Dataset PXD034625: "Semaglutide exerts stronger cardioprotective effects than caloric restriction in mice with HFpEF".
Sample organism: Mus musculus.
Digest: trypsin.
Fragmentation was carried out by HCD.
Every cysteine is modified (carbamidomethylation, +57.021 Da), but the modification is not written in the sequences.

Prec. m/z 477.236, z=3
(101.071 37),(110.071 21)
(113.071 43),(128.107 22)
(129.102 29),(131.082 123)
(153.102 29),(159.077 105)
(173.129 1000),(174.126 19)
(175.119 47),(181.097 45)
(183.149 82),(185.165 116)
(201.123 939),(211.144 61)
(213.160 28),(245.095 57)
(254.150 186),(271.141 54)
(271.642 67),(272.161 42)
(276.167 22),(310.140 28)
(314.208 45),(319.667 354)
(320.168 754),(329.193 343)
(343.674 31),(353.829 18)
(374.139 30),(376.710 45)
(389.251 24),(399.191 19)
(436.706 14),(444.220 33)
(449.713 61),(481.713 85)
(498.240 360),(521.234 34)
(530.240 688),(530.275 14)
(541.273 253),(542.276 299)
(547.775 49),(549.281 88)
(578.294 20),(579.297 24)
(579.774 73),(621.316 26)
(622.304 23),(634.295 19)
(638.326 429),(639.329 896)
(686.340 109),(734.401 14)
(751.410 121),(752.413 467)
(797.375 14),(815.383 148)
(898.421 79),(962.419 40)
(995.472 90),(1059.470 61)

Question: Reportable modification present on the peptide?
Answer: Yes - oxidation on M6.

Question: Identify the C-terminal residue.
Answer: Arginine (R)

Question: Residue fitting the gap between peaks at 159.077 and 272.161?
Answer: Gap: 113.084 | Match: leucine or isoleucine (L/I) | Residue mass: 113.084

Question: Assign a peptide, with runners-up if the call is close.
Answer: ASLVPM[+15.9949]EHCITR (99%)

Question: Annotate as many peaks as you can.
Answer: y8^2+ 530.24, y8-64^2+ 498.24, b3-18 254.15, y6 815.38, a2 131.08, y5 686.34, b2 159.08, y8-64 995.47, y4 549.28, y7^2+ 481.71, y7-64 898.42, y9^2+ 579.77, y7-64^2+ 449.71, y8 1059.47, y9-64^2+ 547.78, y1 175.12, b3 272.16, y7 962.42, b9^2+ 521.23, y5^2+ 343.67, internal PM[+15.9949]E 374.14, y3 389.25, y2 276.17, imm H 110.07, y6-18^2+ 399.19, y6-18 797.38
Likely co-fragmented peptide: TVLPPDGPR, charge 2, m/z 476.27; its peaks: b2 201.12, b3 314.21, y3 329.19, y4 444.22, y5 541.27, y6 638.33, y7 751.41